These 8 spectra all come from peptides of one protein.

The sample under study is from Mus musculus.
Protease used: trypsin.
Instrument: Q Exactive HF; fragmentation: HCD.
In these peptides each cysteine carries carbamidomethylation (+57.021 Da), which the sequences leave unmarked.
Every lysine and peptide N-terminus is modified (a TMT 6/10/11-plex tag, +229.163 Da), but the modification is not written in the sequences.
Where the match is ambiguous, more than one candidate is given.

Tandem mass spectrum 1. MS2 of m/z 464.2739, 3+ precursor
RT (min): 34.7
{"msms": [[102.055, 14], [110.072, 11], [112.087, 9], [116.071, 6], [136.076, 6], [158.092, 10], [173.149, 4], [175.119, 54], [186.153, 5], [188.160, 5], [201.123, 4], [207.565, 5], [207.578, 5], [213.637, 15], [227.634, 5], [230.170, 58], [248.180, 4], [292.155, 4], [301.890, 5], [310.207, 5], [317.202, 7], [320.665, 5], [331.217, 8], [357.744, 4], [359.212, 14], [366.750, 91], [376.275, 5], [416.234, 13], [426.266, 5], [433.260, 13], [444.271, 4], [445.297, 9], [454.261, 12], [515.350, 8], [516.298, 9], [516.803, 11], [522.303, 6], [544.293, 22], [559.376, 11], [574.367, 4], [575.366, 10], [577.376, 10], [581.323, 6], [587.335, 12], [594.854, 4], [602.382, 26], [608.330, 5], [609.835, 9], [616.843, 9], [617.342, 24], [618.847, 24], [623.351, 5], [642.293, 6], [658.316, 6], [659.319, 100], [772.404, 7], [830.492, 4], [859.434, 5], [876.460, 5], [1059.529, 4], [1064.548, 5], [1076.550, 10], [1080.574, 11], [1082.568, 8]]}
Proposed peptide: EGQDISKR
Confidence in the match: very strong
Assignments:
mz,ion
102.055,imm. E
112.087,imm. R-NH3
158.092,y1-NH3
175.119,y1
201.123,int IS
230.170,intact tag
310.207,y3^2
331.217,a1
357.744,y4-H2O^2
359.212,b1
366.750,y4^2
416.234,b2
445.297,int SK
515.350,y2-NH3
516.298,a3
516.803,y7^2
544.293,b3
602.382,y3-NH3
642.293,b4-NH3
659.319,b4
772.404,b5
830.492,y5-NH3
859.434,b6

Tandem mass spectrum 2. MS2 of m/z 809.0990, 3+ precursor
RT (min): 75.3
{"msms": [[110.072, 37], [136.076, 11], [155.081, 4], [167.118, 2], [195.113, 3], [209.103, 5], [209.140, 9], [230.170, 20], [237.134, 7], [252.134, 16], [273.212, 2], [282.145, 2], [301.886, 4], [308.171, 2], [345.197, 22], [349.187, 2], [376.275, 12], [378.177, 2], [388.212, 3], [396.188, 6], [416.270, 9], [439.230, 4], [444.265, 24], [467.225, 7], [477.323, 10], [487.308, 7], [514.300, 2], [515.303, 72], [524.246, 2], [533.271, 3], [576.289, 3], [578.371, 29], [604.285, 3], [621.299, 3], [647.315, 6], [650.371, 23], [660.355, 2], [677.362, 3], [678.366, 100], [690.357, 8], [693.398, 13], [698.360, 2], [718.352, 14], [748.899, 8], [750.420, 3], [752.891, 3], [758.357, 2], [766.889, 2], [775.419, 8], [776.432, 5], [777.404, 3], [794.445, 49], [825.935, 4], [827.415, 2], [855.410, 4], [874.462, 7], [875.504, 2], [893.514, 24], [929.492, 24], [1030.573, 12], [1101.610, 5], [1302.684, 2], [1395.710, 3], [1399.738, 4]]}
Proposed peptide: DVAYPPGPPSNAHVTDTTK
Confidence in the match: very strong
Assignments:
mz,ion
110.072,imm. H
136.076,imm. Y
155.081,int PG
167.118,int PP-CO
195.113,int PP
209.103,int AH
209.140,int HV-CO
230.170,intact tag
237.134,int HV
252.134,int PPG
282.145,int PPS
308.171,int AHV
345.197,b1
349.187,int PPGP
376.275,y1
396.188,int PPSN
416.270,a2
444.265,b2
467.225,int PPSNA
477.323,y2
487.308,a3
515.303,b3
533.271,int PPGPPS
578.371,y3
604.285,int PPSNAH
650.371,a4
660.355,b4-H2O
678.366,b4
693.398,y4
748.899,y12^2
766.889,b13^2
775.419,b5
776.432,y5-H2O
777.404,y13^2
794.445,y5
825.935,y14^2
874.462,y15^2
875.504,y6-H2O
893.514,y6
929.492,b7
1030.573,y7
1101.610,y8
1302.684,y10
1395.710,b12
1399.738,y11

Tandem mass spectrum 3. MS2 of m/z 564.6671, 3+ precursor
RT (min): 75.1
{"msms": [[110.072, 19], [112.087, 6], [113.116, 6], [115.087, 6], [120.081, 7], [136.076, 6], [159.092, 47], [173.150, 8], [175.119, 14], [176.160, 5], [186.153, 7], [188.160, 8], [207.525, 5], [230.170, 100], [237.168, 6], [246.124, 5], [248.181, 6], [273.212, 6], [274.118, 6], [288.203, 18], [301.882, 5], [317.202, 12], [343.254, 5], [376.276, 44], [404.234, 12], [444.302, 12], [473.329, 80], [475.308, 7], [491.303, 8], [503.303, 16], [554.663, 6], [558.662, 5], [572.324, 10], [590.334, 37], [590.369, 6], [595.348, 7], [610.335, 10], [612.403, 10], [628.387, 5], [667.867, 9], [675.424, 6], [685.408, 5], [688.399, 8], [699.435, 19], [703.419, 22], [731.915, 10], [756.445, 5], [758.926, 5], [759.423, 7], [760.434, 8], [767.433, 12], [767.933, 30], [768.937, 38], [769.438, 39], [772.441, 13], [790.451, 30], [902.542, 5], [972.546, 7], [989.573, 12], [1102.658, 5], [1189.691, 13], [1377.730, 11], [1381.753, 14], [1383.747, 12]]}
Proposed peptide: SSVSLSWSRPK
Confidence in the match: very strong
Assignments:
mz,ion
112.087,imm. R-NH3
159.092,imm. W
230.170,intact tag
237.168,y2^2
246.124,int SW-CO
274.118,int SW
317.202,b1
376.276,y1
404.234,b2
473.329,y2
475.308,a3
503.303,b3
558.662,precursor-H2O^3
572.324,b4-H2O
590.334,b4
595.348,y8^2
610.335,b9^2
612.403,y3-NH3
675.424,a5
685.408,b5-H2O
688.399,y10^2
699.435,y4-NH3
703.419,b5
772.441,b6-H2O
790.451,b6
902.542,y5
972.546,y6-NH3
989.573,y6
1102.658,y7
1189.691,y8

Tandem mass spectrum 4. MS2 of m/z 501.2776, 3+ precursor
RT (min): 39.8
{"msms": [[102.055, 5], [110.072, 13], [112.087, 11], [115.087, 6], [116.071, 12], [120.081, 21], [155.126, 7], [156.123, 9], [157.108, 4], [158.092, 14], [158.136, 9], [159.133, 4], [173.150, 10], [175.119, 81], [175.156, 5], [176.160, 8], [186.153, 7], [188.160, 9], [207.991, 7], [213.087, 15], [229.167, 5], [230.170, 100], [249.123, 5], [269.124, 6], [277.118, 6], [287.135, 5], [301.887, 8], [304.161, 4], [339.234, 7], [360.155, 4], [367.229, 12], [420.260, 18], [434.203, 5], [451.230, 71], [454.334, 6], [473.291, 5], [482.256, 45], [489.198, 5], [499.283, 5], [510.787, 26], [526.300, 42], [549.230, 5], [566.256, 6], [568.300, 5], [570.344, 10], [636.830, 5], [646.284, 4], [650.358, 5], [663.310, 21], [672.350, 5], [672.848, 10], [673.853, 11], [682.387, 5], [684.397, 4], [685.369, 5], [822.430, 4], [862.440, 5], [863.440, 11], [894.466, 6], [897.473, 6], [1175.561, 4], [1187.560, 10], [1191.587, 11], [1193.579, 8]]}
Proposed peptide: HDKPDFER
Confidence in the match: very strong
Assignments:
mz,ion
102.055,imm. E
110.072,imm. H
112.087,imm. R-NH3
120.081,imm. F
157.108,y1-H2O
158.092,y1-NH3
175.119,y1
213.087,int PD
230.170,intact tag
249.123,int FE-CO
277.118,int FE
287.135,y2-NH3
304.161,y2
339.234,a1
360.155,int PDF
367.229,b1
420.260,b3^2
434.203,y3-NH3
451.230,y3
473.291,int DK
482.256,b2
489.198,int PDFE
510.787,y6^2
526.300,b5^2
549.230,y4-NH3
566.256,y4
568.300,y7^2
570.344,int DKP
646.284,y5-NH3
663.310,y5
685.369,int DKPD

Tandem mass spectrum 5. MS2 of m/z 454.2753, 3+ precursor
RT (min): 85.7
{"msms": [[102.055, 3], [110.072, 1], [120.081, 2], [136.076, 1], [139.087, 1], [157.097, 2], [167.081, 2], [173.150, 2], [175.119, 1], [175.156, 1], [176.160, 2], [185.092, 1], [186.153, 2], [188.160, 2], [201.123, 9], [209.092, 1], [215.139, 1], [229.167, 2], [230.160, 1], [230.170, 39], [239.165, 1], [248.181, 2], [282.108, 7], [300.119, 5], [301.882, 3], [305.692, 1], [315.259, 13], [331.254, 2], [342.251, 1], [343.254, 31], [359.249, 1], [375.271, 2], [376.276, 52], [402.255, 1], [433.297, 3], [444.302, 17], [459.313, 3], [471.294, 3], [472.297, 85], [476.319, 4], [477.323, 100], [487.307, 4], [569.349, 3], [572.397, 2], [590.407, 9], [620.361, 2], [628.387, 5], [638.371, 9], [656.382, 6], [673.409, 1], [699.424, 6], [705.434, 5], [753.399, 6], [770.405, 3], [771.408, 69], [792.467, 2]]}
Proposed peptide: LEPSDITK
Confidence in the match: very strong
Assignments:
mz,ion
102.055,imm. E
157.097,int PS-CO
167.081,int PS-H2O
185.092,int PS
215.139,int IT
230.160,y2-H2O^2
230.170,intact tag
239.165,y2^2
282.108,int PSD-H2O
300.119,int PSD
315.259,a1
343.254,b1
359.249,y1-NH3
376.276,y1
444.302,a2
459.313,y2-H2O
472.297,b2
477.323,y2
569.349,b3
572.397,y3-H2O
590.407,y3
628.387,a4
638.371,b4-H2O
656.382,b4
705.434,y4
753.399,b5-H2O
771.408,b5
792.467,y5

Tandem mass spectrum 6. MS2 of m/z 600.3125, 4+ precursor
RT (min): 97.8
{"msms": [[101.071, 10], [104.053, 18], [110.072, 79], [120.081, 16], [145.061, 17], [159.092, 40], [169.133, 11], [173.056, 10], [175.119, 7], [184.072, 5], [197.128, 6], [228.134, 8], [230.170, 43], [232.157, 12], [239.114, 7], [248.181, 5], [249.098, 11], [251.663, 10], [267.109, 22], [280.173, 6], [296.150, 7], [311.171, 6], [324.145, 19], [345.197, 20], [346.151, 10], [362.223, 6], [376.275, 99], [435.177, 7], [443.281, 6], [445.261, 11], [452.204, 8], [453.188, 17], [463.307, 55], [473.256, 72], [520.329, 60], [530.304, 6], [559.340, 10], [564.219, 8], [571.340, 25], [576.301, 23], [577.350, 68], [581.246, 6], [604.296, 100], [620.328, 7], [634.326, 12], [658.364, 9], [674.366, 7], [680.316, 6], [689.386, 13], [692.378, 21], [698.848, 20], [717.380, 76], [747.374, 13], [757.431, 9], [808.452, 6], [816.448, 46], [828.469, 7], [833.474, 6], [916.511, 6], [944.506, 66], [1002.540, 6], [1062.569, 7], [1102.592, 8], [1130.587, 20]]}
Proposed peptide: DQMLVQWHEPVNDGGSK
Confidence in the match: very strong
Assignments:
mz,ion
101.071,imm. Q
104.053,imm. M
110.072,imm. H
145.061,int GS
159.092,imm. W
169.133,int PV-CO
173.056,int DG
197.128,int PV
228.134,int VQ
230.170,intact tag
232.157,y2^2
239.114,int HE-CO
249.098,int HE-H2O
251.663,y3-H2O^2
267.109,int HE
280.173,y4-H2O^2
296.150,int WH-CO
311.171,int PVN
324.145,int WH
345.197,b1
376.275,y1
435.177,int WHE-H2O
445.261,a2
452.204,int QWH
453.188,int WHE
463.307,y2
473.256,b2
520.329,y3
559.340,y4-H2O
576.301,a3
577.350,y4
581.246,int QWHE
604.296,b3
634.326,b8^2
674.366,y5-H2O
689.386,a4
692.378,y5
698.848,b9^2
717.380,b4
747.374,b10^2
816.448,b5
916.511,a6
944.506,b6
1002.540,y8
1102.592,a7
1130.587,b7

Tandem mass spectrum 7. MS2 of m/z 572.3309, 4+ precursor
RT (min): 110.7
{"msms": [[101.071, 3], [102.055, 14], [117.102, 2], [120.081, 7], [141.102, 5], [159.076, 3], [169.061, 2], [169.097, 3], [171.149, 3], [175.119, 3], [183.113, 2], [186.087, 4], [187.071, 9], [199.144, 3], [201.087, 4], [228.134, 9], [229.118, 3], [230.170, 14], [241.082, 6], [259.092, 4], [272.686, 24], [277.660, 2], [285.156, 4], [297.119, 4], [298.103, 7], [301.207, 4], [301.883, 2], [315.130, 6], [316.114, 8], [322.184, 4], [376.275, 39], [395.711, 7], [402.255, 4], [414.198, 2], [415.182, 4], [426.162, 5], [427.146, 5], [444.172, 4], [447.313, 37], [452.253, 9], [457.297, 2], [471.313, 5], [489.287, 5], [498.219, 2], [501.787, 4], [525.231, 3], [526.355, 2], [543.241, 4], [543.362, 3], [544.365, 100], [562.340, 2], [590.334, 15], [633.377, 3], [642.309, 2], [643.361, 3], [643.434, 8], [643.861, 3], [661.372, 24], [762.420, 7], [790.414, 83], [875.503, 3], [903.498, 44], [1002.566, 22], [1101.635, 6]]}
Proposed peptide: ATSTAELVVQGEEVVPAK
Confidence in the match: very strong
Assignments:
mz,ion
101.071,imm. Q
102.055,imm. E
141.102,int PA-CO
159.076,int GE-CO
169.061,int GE-H2O
169.097,int PA
171.149,int VV-CO
186.087,int QG
187.071,int GE
199.144,int VV
201.087,int AE
228.134,int VQ
229.118,int EV
230.170,intact tag
241.082,int EE-H2O
259.092,int EE
272.686,y3^2
285.156,int VQG
297.119,int QGE-H2O
298.103,int GEE-H2O
301.207,b1
315.130,int QGE
316.114,int GEE
376.275,y1
402.255,b2
414.198,int VQGE
415.182,int GEEV
444.172,int QGEE
447.313,y2
489.287,b3
526.355,y3-H2O
544.365,y3
562.340,a4
590.334,b4
633.377,a5
643.361,b5-H2O
643.434,y4
661.372,b5
762.420,a6
790.414,b6
875.503,a7
903.498,b7
1002.566,b8
1101.635,b9

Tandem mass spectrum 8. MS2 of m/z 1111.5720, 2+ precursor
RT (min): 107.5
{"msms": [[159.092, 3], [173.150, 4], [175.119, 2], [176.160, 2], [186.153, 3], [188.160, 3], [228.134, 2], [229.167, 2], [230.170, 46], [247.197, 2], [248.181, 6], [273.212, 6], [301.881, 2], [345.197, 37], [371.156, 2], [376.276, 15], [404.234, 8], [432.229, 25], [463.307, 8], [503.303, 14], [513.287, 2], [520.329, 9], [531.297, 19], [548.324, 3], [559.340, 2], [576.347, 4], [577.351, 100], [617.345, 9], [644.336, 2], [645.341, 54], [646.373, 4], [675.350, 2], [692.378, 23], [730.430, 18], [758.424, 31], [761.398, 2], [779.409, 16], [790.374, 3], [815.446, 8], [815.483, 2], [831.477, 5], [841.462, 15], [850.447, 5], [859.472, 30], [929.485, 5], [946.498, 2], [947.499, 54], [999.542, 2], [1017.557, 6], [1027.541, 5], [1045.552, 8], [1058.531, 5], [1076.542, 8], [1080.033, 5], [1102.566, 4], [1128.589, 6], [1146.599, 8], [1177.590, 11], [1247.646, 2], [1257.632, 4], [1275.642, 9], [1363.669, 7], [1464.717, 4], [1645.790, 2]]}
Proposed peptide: DSVNLTWTEPASDGGSK
Confidence in the match: very strong
Assignments:
mz,ion
159.092,imm. W
228.134,int NL
230.170,intact tag
345.197,b1
371.156,int PASD
376.276,y1
404.234,a2
432.229,b2
463.307,y2
503.303,a3
513.287,b3-H2O
520.329,y3
531.297,b3
559.340,y4-H2O
577.351,y4
617.345,a4
645.341,b4
675.350,y5-NH3
692.378,y5
730.430,a5
758.424,b5
761.398,y6-H2O
779.409,y6
831.477,a6
841.462,b6-H2O
850.447,y7
859.472,b6
929.485,y8-H2O
947.499,y8
1017.557,a7
1027.541,b7-H2O
1045.552,b7
1058.531,y9-H2O
1076.542,y9
1102.566,precursor-H2O^2
1128.589,b8-H2O
1146.599,b8
1177.590,y10
1247.646,a9
1257.632,b9-H2O
1275.642,b9
1363.669,y11
1464.717,y12
1645.790,b13

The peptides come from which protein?
Titin (Ttn, A2ASS6).